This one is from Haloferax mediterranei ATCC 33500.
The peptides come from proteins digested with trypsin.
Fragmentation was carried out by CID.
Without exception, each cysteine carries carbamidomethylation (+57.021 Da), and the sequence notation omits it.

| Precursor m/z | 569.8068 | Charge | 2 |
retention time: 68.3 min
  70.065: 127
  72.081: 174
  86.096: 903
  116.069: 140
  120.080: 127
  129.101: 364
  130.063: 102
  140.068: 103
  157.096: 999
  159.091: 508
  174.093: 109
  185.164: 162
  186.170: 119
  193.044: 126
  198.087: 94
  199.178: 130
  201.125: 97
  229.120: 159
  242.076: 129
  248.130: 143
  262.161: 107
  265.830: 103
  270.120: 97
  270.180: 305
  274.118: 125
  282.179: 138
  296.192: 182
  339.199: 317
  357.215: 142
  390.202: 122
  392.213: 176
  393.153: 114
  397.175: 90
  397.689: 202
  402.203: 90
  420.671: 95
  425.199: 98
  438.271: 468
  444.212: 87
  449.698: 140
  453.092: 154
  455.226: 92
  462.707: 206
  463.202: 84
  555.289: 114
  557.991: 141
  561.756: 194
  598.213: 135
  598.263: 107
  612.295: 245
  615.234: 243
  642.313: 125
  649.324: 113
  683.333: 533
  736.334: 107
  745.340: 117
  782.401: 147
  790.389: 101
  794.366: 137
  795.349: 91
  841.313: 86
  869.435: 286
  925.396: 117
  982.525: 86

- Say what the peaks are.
  392.213 is y4; 612.295 is y6; 683.333 is y7; 782.401 is y8; 869.435 is y9; 982.525 is y10; 157.096 is b1; 270.180 is b2; 357.215 is b3; 339.199 is b3-H2O; 438.271 is b4-H2O; 129.101 is a1; 72.081 is V immonium; 86.096 is L/I immonium

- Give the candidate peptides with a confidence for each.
  [Carbamyl]-IISVAGYSGTK
Estimated confidence: fairly high, 90%

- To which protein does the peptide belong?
  Large ribosomal subunit protein uL14 (rpl14P, I3R7P9), residues 31 to 41.

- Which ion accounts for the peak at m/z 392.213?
  m/z 392.213 = y4; the last 4 residues (SGTK), charge 1+.

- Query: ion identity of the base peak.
  Peak m/z 157.096 -> b1: the first residue (I), charge 1+.

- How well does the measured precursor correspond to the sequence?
  The calculated m/z equals 569.8088; accordingly, the error equals -3.5 ppm.